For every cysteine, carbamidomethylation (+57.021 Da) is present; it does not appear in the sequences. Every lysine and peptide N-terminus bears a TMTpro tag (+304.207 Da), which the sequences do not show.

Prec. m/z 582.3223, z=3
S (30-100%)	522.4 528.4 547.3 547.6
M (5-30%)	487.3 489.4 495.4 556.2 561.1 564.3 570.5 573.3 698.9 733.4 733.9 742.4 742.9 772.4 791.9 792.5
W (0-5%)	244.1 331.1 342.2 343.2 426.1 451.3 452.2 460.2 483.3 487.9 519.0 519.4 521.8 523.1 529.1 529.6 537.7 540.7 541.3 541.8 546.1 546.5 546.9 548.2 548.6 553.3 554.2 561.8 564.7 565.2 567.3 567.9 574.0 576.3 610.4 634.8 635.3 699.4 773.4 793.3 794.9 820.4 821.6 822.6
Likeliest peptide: SRPGTVAPPTQSVGS, 99%
Chemical formula: C68[13C]7H126N20[15N]2O25
Error: +0.6 ppm
Intensity explained: 19%
Bonds covered: 6 of 14
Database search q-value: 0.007
Protein match: Lipoprotein (KY5_5034c, A0A291QEL8)
Protein positions: 186-200
Protein's organism: Streptomyces formicae
Precursor neutral mass: 1743.945 Da
Residues whose order the peaks leave open: S1-A7, P8-T10
Fragment assignments:
m/z 791.9: b13^2
m/z 487.3: b7^2
m/z 733.4: b12-H2O^2
m/z 742.4: b12^2
m/z 561.1: y6-NH3
m/z 698.9: b11^2
m/z 772.4: y8
m/z 820.4: b14^2
m/z 460.2: y5-NH3
m/z 634.8: b10^2
m/z 773.4: y8 M+1

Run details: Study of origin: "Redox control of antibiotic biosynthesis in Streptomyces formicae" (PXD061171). The origin of the sample is Streptomyces formicae. Experimental condition: material: whole-cell biomass; medium: SFM agar; time: 5 days growth. Enzyme: trypsin. Spectra were acquired by CID fragmentation; the instrument was Orbitrap Eclipse. Fragment tolerance: 0.5 m/z.